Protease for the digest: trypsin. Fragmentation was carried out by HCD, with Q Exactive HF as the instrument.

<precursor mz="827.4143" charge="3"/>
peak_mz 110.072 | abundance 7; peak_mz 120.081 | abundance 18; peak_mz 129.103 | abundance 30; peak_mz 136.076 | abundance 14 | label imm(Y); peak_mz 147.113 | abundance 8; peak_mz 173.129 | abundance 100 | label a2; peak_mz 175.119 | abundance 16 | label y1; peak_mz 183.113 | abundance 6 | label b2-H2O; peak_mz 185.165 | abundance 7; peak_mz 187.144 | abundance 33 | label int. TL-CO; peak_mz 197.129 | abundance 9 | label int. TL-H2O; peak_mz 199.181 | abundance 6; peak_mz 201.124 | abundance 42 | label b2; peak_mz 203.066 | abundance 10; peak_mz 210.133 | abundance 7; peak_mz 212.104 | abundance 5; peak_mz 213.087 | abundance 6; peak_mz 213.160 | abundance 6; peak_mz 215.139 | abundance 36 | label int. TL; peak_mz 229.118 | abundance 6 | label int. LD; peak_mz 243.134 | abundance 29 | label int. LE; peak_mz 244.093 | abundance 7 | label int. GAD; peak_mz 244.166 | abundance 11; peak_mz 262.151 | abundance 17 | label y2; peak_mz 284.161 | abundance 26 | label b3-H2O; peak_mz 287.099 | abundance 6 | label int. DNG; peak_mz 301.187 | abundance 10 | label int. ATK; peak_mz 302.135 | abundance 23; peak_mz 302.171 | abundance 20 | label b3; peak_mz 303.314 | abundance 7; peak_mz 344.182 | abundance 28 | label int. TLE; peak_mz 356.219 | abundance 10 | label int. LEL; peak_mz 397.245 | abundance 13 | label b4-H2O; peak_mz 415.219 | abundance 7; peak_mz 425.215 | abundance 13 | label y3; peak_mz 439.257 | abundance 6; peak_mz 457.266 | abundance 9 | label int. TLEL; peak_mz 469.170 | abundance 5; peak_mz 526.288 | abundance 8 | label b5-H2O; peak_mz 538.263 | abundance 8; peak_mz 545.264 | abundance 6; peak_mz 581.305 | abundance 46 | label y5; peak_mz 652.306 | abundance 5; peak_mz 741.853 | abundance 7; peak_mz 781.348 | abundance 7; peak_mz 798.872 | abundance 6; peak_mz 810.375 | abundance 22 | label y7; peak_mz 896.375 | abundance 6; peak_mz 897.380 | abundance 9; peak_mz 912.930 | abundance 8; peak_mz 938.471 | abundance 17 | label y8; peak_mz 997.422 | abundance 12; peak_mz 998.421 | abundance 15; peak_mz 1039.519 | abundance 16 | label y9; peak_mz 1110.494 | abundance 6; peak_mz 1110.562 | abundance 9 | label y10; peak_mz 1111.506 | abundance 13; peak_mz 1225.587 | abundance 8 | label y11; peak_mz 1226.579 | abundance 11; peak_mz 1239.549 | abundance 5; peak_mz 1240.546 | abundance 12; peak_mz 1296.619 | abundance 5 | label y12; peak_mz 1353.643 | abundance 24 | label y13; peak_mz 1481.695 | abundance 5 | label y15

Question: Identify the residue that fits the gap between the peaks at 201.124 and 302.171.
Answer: The match is threonine (T): gap 101.047, residue mass 101.048.

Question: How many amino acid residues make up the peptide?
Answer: The peptide is 24 residues long.

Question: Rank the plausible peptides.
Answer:
#1 TVTLELLDNGAGADATKNDGVYSR - almost certain, 99%

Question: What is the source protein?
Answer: Calcium-activated chloride channel regulator 1 (Clca1, Q9D7Z6), residues 638 to 661.

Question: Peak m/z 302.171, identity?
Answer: The m/z 302.171 peak is b3, meaning the first 3 residues (TVT), charge 1+.